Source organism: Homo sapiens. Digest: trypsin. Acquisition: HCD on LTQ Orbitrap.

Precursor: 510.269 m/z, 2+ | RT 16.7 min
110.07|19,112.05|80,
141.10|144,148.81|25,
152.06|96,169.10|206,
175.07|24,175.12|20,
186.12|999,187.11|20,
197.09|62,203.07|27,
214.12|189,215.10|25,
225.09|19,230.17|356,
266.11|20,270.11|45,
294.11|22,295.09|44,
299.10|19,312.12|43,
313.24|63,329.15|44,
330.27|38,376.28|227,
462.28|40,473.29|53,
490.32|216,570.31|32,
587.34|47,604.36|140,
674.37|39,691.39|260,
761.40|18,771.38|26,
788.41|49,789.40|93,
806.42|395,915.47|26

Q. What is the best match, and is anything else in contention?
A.
1) NVDSNNK[+229.1629] (99%)

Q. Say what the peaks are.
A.
175.07: internal DS-CO
186.12: a(2)
187.11: internal VD-CO
197.09: b(2)-NH3
203.07: internal DS
214.12: b(2)
215.10: internal VD
230.17: cleaved tag
312.12: b(3)-NH3
329.15: b(3)
376.28: y(1)
473.29: y(2)-NH3
490.32: y(2)
587.34: y(3)-NH3
604.36: y(3)
674.37: y(4)-NH3
691.39: y(4)
788.41: y(5)-H2O
789.40: y(5)-NH3
806.42: y(5)

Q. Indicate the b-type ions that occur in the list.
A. b2 and b3.

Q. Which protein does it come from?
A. DNA-dependent protein kinase catalytic subunit (PRKDC, P78527), residues 351 to 357.

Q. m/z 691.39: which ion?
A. The peak at m/z 691.39 is assigned to y(4), which represents the last 4 residues (SNNK), charge 1+.